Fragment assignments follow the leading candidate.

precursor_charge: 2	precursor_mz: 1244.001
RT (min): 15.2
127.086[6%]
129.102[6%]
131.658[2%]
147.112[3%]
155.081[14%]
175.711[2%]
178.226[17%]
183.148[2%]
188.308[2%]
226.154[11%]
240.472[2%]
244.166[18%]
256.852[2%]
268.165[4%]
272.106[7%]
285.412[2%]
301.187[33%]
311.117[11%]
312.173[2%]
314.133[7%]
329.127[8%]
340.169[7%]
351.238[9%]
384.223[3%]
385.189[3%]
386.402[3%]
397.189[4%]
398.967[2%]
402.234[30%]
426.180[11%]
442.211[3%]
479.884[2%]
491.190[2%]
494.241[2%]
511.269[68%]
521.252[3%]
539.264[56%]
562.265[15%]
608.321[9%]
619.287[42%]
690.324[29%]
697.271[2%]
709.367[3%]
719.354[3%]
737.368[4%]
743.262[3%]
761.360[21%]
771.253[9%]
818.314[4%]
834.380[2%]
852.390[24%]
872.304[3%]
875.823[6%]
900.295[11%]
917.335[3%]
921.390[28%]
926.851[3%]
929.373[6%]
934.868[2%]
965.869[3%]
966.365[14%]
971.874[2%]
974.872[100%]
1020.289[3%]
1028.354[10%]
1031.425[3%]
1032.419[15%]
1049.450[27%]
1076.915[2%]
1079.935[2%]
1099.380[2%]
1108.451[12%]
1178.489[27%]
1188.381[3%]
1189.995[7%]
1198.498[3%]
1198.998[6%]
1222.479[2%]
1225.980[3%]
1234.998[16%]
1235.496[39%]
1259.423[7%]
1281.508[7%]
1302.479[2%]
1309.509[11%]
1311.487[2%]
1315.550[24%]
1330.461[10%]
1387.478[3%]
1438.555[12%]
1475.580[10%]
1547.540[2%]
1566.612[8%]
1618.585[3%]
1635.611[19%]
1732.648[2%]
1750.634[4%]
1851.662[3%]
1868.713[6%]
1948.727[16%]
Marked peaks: 147.112 y1 +K, 244.166 y2 +P, 301.187 y3 +G, 402.234 y4 +T, 562.265 y5 +C[+57.0215], 619.287 y6 +G, 690.324 y7 +A, 761.360 y8 +A, 921.390 y9 +C[+57.0215], 1049.450 y10 +Q, 1178.489 y11 +E, 1315.550 y12 +H, 1475.580 y13 +C[+57.0215], 1635.611 y14 +C[+57.0215], 818.314 y14²⁺, 1750.634 y15 +D, 875.823 y15²⁺, 1948.727 y17 +PT, 974.872 y17²⁺, 1079.935 y19²⁺ +PL, 1108.451 y20²⁺ +G, 272.106 b2 +C[+39.9949]K, 329.127 b3 +G, 426.180 b4 +P, 539.264 b5 +L, 737.368 b7 +PT, 852.390 b8 +D, 1309.509 b11 +C[+57.0215]C[+57.0215]H, 1438.555 b12 +E, 1566.612 b13 +Q, 1868.713 b16 +C[+57.0215]AA, 934.868 b16²⁺, 129.102 y1-H2O, 226.154 y2-H2O, 384.223 y4-H2O, 1032.419 y10-NH3, 1618.585 y14-NH3, 917.335 y16-H2O²⁺, 965.869 y17-H2O²⁺, 966.365 y17-NH3²⁺, 311.117 b3-H2O, 521.252 b5-H2O, 719.354 b7-H2O, 834.380 b8-H2O, 511.269 a5, 709.367 a7, 1281.508 a11, 1234.998 precursor-H2O²⁺, 1235.496 precursor-NH3²⁺, 127.086 internal-GP-CO, 155.081 internal-GP, 268.165 internal-GPL, 314.133 internal-PTD, 771.253 internal-PTDC[+57.0215]C[+57.0215]H
Candidate: C[+39.9949]KGPLPTDC[+57.0215]C[+57.0215]HEQC[+57.0215]AAGC[+57.0215]TGPK
Reliability: 0.75

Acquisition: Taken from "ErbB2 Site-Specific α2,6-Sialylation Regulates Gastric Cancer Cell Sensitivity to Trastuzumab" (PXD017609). Sample: Homo sapiens. Conditions of this sample: material: ErbB2 immunoprecipitate, gel band. Enzyme used for proteolysis: trypsin. Fragmentation was carried out by HCD, with Orbitrap Fusion as the instrument.